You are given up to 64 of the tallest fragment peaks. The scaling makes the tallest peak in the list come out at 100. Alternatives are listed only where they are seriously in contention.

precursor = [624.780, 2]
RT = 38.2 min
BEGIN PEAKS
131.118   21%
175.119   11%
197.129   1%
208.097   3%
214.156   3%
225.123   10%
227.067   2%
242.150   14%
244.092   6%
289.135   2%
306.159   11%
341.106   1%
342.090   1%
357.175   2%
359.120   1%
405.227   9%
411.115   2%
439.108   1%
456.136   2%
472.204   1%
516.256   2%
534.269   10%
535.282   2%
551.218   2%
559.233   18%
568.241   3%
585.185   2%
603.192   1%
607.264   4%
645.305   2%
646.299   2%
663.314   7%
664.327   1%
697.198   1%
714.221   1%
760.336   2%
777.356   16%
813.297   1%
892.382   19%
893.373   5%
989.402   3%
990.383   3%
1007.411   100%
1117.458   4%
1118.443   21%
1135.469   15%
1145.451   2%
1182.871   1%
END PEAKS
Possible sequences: {"IQDDNEEVMR": "high"}
Modified residues: none; Monoisotopic mass: 1247.5452 Da; Backbone bonds with an ion: 9 of 9; Protein: Neurotransmitter-gated ion-channel ligand-binding domain-containing protein (RvY_06743-1, A0A1D1V301)
Matched peaks:
mz,ion
1007.411,y8
1118.443,y9-NH3
892.382,y7
559.233,y9-H2O^2
777.356,y6
1135.469,y9
242.150,b2
175.119,y1
306.159,y2
534.269,y4
225.123,b2-NH3
405.227,y3
663.314,y5
244.092,internal QD
1117.458,y9-H2O
990.383,y8-NH3
989.402,y8-H2O
214.156,a2
568.241,y9^2
760.336,y6-NH3
357.175,b3
645.305,y5-H2O
289.135,y2-NH3
516.256,y4-H2O
472.204,b4
359.120,internal QDD

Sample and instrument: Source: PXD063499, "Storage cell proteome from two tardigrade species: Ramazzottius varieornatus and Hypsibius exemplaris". The study's record names Ramazzottius varieornatus and Hypsibius exemplaris. The sample: material: storage cells; treatment: starved 48 h. Cleaved with trypsin. The fragmentation method was HCD, and the measurements were made on Orbitrap Exploris 480.